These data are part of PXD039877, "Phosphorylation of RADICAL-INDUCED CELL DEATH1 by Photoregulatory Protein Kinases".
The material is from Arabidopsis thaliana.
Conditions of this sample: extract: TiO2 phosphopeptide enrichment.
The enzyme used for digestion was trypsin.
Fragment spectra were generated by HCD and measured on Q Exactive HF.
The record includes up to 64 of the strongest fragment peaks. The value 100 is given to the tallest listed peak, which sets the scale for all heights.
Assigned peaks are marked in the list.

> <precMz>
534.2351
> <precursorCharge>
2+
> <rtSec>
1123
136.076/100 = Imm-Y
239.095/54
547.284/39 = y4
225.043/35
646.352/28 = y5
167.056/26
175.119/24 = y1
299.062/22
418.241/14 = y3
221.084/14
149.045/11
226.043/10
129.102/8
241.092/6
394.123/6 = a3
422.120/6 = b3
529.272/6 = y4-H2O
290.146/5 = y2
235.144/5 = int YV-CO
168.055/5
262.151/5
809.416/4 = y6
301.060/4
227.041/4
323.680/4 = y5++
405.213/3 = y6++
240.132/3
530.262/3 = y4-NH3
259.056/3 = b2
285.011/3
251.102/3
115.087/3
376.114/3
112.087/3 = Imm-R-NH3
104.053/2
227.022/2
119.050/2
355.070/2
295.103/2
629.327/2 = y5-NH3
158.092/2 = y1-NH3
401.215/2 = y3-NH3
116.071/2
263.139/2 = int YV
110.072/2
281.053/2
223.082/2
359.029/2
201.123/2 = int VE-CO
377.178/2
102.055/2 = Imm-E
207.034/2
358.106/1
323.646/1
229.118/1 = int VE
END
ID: [+27.9949]-DDYVEKDR [highly likely, 90%]
Monoisotopic mass: 1066.4567 Da
Precursor mass error: -1.0 ppm
Explained intensity: 52%
Bonds covered: 6 of 7
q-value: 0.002
Protein: Ribulose bisphosphate carboxylase large chain (rbcL, O03042)
Protein positions: 351-358
Precursor neutral mass: 1066.456 Da
Order not fixed by the main ion series: D1-D2